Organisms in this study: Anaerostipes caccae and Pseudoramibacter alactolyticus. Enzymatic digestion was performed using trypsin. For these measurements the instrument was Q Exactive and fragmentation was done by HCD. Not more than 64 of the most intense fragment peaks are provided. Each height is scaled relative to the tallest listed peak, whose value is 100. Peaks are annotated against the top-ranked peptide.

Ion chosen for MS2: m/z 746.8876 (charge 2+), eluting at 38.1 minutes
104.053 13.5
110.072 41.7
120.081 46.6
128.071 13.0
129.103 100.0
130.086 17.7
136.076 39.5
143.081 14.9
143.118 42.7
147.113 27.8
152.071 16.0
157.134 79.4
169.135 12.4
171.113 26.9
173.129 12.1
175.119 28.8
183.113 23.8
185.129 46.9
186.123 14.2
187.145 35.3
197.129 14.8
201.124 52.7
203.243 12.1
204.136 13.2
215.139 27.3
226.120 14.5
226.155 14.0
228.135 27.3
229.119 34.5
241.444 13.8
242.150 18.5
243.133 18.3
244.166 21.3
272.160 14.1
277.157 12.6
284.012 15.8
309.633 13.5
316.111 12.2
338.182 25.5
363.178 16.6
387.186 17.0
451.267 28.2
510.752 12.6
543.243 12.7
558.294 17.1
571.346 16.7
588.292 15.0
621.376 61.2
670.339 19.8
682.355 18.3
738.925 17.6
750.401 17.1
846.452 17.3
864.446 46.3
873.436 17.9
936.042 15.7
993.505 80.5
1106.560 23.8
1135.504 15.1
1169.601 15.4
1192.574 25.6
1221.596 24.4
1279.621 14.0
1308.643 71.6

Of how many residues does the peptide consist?
A total of 13 residues.

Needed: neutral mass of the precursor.
1491.761 Da. Working: subtract the proton mass 1.00728 from the m/z, then multiply by 2.

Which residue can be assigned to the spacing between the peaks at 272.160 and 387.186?
Gap 115.026: aspartate (D), residue mass 115.027.

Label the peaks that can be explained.
136.08 immonium Y; 157.13 a2; 175.12 y1; 185.13 b2; 244.17 a3; 272.16 b3; 338.18 y2; 387.19 b4; 451.27 y3; 621.38 y5; 750.40 y6; 846.45 y7-18; 864.45 y7; 993.51 y8; 1221.60 y10; 1308.64 y11

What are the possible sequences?
1) ALSDLENEGIIYR, high, 99%

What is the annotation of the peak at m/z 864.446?
m/z 864.446 is y7: the last 7 residues (NEGIIYR), charge 1+.

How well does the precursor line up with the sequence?
The calculated m/z equals 746.8857; accordingly, the error equals +2.5 ppm.